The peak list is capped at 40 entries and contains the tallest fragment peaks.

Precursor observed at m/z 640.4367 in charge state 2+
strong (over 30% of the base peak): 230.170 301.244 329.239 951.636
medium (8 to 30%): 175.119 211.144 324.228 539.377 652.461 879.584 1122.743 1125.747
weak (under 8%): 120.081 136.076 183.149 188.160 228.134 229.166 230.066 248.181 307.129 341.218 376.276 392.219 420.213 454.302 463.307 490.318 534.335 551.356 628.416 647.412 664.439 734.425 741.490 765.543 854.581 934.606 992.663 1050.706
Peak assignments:
m/z 175.119: y1 +R
m/z 628.416: y5
m/z 741.490: y6 +I
m/z 854.581: y7 +L
m/z 951.636: y8 +P
m/z 329.239: b1 +(+229.16)-V
m/z 539.377: b3 +PL
m/z 652.461: b4 +I
m/z 765.543: b5 +L
m/z 879.584: b6 +N
m/z 992.663: b7 +L
m/z 934.606: y8-NH3
m/z 301.244: a1
m/z 183.149: internal PL-CO
m/z 211.144: internal PL
m/z 228.134: internal LN
m/z 324.228: internal PLI
m/z 341.218: internal ILN
m/z 454.302: internal LILN
m/z 551.356: internal PLILN
m/z 664.439: internal PLILNL
m/z 230.170: whole tag
Top hit: (+229.16)-VPLILNLIR
How sure: 0.99
Alternatives: none found
Chemical formula: C58[13C]4H111N14[15N]O13; Monoisotopic mass: 1278.8590 Da; Intensity explained: 81%; Cleavages seen: 8 of 8; Protein: Mediator of RNA polymerase II transcription subunit 1 (MED1, Q15648); Location: 404-412; Species: Homo sapiens; Measured neutral mass: 1278.859 Da; Residues whose order the peaks leave open: none

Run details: Source species: Homo sapiens. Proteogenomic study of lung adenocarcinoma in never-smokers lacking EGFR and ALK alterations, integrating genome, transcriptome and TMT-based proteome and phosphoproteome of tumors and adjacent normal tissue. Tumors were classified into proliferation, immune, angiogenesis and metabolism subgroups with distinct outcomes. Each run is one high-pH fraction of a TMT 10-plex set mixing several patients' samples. Sample details: material: lung tissue; clinical group: never-smoker lung adenocarcinoma without EGFR or ALK alteration; extract: tryptic peptides, high-pH reversed-phase fraction, global proteome; fraction: 18. Digestion: trypsin. MS instrument: Q Exactive | fragmentation: HCD.